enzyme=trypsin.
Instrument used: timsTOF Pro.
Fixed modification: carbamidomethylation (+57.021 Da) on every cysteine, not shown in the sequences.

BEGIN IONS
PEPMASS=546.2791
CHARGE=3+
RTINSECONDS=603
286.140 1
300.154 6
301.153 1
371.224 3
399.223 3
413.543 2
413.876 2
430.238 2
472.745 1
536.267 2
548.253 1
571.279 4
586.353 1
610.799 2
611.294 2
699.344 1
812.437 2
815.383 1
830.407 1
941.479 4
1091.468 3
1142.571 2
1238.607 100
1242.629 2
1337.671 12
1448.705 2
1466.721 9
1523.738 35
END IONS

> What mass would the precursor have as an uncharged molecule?
Using (m/z − 1.00728) × 3, the mass is 1635.815 Da.

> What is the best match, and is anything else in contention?
IGEVPAEEPERPASR (confidence 0.99)

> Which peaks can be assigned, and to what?
GEV internal 286.14, b3 300.15, b4 399.22, y4 430.24, y10 2+ 571.28, y11-H2O 2+ 610.80, y11-NH3 2+ 611.29, y7 812.44, y8 941.48, y11 1238.61, y12 1337.67, y13-H2O 1448.71, y13 1466.72, y14 1523.74